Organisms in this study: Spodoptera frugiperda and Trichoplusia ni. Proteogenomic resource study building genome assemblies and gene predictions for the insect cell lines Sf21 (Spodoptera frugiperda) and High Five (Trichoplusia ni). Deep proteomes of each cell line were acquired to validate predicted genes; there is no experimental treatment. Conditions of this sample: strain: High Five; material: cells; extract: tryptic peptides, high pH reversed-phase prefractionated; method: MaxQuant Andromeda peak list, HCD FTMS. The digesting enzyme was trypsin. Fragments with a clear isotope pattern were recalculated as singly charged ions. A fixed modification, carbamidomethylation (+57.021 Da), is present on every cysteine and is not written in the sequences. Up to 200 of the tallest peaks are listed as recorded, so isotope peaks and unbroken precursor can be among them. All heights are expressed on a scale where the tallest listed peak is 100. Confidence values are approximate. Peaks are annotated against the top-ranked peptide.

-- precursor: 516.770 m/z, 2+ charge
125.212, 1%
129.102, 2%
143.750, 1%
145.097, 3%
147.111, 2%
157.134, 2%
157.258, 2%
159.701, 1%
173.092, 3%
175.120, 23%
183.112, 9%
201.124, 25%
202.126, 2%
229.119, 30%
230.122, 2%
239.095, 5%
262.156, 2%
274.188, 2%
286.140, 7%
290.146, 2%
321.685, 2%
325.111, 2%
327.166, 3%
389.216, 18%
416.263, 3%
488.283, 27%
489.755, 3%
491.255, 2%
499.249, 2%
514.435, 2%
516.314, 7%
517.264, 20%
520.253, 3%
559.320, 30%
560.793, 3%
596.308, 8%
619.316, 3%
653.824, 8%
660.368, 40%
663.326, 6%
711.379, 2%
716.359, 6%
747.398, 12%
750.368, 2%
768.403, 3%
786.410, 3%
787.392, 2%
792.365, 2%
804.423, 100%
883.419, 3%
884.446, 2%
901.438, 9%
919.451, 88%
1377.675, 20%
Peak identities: y1 +R at 175.12 | y2 +D at 290.15 | y3 +V at 389.22 | y4 +V at 488.28 | y5 +A at 559.32 | y6 +T at 660.37 | y7 +S at 747.40 | y8 +G at 804.42 | y9 +D at 919.45 | b2 +LD at 229.12 | b3 +G at 286.14 | y6-H2O^2 at 321.69 | y8-H2O at 786.41 | y8-NH3 at 787.39 | y9-H2O at 901.44 | a2 at 201.12 | internal TA-CO at 145.10 | internal TA at 173.09 | a2 M+1 at 202.13 | b2 M+1 at 230.12
Candidate: LDGSTAVVDR [very strong]
Elemental formula: C42H73N13O17
Theoretical neutral mass: 1031.5247 Da
Intensity explained: 75%
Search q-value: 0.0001
Organism: Trichoplusia ni
Neutral mass: 1031.525 Da
Order not fixed by the main ion series: none